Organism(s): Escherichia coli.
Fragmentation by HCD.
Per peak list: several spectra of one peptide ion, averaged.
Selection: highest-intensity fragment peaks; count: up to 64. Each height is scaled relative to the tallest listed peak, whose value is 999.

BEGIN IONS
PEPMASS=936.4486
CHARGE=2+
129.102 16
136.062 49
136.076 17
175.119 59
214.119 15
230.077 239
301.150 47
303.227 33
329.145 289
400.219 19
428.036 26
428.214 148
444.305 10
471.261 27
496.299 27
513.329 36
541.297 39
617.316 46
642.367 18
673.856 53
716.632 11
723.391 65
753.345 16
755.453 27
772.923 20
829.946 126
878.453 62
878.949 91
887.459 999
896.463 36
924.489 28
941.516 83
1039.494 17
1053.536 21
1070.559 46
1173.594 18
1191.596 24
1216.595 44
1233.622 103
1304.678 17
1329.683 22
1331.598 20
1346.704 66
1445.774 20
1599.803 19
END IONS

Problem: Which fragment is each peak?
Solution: y1 +R at 175.119 | y3 +LR at 444.305 | y8 at 1039.494 | y10 +YE at 1331.598 | b2 +DN at 230.077 | b3 +V at 329.145 | b4 +V at 428.214 | b5 +I at 541.297 | y4-H3PO4 at 513.329 | y5-H3PO4 at 642.367 | y6-H3PO4 at 755.453 | y8-H3PO4 at 941.516 | y8-H3PO4^2+ at 471.261 | y9-H3PO4 at 1070.559 | y10-H3PO4 at 1233.622 | y10-H3PO4^2+ at 617.316 | y11-H3PO4 at 1346.704 | y11-H3PO4^2+ at 673.856 | y12-H3PO4 at 1445.774 | y12-H3PO4^2+ at 723.391 | y13-H3PO4^2+ at 772.923 | y14-H3PO4^2+ at 829.946 | b14-H3PO4 at 1599.803 | a3 at 301.150 | a4 at 400.219 | p-H3PO4^2+ at 887.459 | internal-NV at 214.119 | immonium Y at 136.076

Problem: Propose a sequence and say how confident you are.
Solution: DNVVIYEGELES(ph)LRR
Chance of being right: 0.99

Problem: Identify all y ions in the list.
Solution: y1, y3, y8 and y10.

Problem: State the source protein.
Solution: Translation initiation factor IF-2 (infB, P0A705), residues 833 to 847.

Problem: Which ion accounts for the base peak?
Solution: m/z 887.459 = p-H3PO4^2+; the whole peptide after loss of phosphoric acid.